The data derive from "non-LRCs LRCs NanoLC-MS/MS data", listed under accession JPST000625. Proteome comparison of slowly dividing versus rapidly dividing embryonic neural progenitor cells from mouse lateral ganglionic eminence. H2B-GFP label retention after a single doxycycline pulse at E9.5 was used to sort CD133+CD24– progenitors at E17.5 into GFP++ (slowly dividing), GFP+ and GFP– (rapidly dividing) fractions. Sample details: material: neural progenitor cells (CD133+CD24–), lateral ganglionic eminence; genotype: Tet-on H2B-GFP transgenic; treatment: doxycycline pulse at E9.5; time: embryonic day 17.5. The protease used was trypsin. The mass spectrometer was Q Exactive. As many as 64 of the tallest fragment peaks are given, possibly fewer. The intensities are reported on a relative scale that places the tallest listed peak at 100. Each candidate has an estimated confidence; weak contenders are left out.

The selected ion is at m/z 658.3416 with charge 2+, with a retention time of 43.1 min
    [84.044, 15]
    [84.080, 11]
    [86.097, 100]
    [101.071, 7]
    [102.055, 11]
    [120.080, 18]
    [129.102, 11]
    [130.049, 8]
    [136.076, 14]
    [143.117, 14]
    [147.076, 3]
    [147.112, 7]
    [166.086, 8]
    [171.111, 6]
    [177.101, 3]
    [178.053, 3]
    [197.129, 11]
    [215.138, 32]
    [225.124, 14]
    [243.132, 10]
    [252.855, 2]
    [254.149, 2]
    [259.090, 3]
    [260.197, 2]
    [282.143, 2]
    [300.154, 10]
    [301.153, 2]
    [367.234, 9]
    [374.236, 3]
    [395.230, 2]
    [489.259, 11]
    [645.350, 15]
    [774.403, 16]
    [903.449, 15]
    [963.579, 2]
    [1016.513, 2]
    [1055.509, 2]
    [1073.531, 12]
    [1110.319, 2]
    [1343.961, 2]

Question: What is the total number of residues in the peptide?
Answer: Peptide length = 12 residues.

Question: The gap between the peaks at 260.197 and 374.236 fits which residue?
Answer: The step is 114.039; asparagine (N) has residue mass 114.043 and matches it.

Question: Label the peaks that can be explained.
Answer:
y1 +K	147.112
y2 +L	260.197
y3 +N	374.236
y4 +D	489.259
y6 +GV	645.350
y7 +E	774.403
y8 +E	903.449
y9 +L	1016.513
y10 +G	1073.531
b2 +EL	243.132
b3 +G	300.154
y1-H2O	129.102
y10-H2O	1055.509
b2-H2O	225.124
b3-H2O	282.143
b4-H2O	395.230
a1	102.055
a2	215.138
internal LG-CO	143.117
internal LG	171.111
internal EE	259.090
E-H2O immonium	84.044
K-NH3 immonium	84.080
L/I immonium	86.097

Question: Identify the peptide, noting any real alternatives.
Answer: ELGLEEGVDNLK
Confidence in the match: 0.99
Not ruled out: nothing close